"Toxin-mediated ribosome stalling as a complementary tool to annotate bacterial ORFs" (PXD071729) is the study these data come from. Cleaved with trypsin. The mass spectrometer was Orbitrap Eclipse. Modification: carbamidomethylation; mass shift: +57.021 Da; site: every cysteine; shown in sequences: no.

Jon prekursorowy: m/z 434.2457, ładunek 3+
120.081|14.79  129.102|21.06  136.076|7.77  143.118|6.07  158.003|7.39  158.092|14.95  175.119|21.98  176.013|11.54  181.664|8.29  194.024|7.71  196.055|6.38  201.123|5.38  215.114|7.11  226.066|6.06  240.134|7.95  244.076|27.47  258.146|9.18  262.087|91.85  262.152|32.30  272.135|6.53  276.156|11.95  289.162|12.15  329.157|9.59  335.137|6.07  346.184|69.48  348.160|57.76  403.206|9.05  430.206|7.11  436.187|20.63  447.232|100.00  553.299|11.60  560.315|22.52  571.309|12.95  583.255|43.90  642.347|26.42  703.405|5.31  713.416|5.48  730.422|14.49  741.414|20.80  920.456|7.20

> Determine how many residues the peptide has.
13 residues.

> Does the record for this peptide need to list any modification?
None.

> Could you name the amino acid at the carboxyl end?
R = arginine.

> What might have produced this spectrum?
LDDKVAVITGGGR [99%]

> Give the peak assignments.
y1-NH3 = 158.092; y1 = 175.119; a2 = 201.123; y2-NH3 = 215.114; y3-NH3 = 272.135; y3 = 289.162; y4-NH3 = 329.157; y4 = 346.184; y5-NH3 = 430.206; y5 = 447.232; b5-H2O = 553.299; y6 = 560.315; b5 = 571.309; b6 = 642.347; a7 = 713.416; y8 = 730.422; b7 = 741.414

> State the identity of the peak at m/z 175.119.
The m/z 175.119 peak is y1, meaning the last residue (R), charge 1+.

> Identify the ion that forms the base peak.
The ion observed at m/z 447.232 is y5. It represents the last 5 residues (TGGGR), charge 1+.

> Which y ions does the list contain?
y1, y3, y4, y5, y6 and y8.